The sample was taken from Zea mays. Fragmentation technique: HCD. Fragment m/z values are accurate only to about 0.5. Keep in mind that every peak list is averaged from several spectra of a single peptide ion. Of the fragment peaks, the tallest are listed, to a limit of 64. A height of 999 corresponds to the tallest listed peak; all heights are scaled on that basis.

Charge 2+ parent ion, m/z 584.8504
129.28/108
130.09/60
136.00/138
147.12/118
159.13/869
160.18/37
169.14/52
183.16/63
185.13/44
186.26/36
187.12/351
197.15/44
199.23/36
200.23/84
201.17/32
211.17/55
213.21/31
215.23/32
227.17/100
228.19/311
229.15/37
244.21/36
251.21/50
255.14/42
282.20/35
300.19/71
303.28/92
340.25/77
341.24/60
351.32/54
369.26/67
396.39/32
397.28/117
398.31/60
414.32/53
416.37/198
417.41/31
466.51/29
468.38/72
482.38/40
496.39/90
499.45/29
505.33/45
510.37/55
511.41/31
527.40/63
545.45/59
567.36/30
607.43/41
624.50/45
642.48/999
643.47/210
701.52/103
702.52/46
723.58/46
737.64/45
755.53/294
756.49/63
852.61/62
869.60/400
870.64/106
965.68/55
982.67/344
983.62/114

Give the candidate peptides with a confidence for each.
SVLNLPELGVK
Estimated confidence: 99%
Close rivals: none close

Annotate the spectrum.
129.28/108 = y1-H2O
130.09/60 = ?
136.00/138 = ?
147.12/118 = y1
159.13/869 = a2
160.18/37 = ?
169.14/52 = b2-H2O
183.16/63 = ?
185.13/44 = ?
186.26/36 = ?
187.12/351 = b2
197.15/44 = ?
199.23/36 = ?
200.23/84 = ?
201.17/32 = ?
211.17/55 = ?
213.21/31 = ?
215.23/32 = ?
227.17/100 = ?
228.19/311 = y2-H2O
229.15/37 = ?
244.21/36 = ?
251.21/50 = ?
255.14/42 = ?
282.20/35 = b3-H2O
300.19/71 = b3
303.28/92 = y3
340.25/77 = ?
341.24/60 = ?
351.32/54 = ?
369.26/67 = ?
396.39/32 = b4-H2O
397.28/117 = b4-NH3
398.31/60 = ?
414.32/53 = b4
416.37/198 = y4
417.41/31 = y4 iso1
466.51/29 = ?
468.38/72 = ?
482.38/40 = ?
496.39/90 = ?
499.45/29 = ?
505.33/45 = ?
510.37/55 = b5-NH3
511.41/31 = ?
527.40/63 = ?
545.45/59 = y5
567.36/30 = ?
607.43/41 = b6-NH3
624.50/45 = ?
642.48/999 = y6
643.47/210 = y6 iso1
701.52/103 = ?
702.52/46 = ?
723.58/46 = ?
737.64/45 = ?
755.53/294 = y7
756.49/63 = y7 iso1
852.61/62 = y8-NH3
869.60/400 = y8
870.64/106 = y8 iso1
965.68/55 = y9-NH3
982.67/344 = y9
983.62/114 = y9 iso1

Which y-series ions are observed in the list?
y1, y3, y4, y5, y6, y7, y8 and y9.

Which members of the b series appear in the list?
b2, b3 and b4.

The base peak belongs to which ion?
m/z 642.48 is labelled y6, which refers to the last 6 residues (PELGVK), charge 1+.

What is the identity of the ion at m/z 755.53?
m/z 755.53 represents y7, namely the last 7 residues (LPELGVK), charge 1+.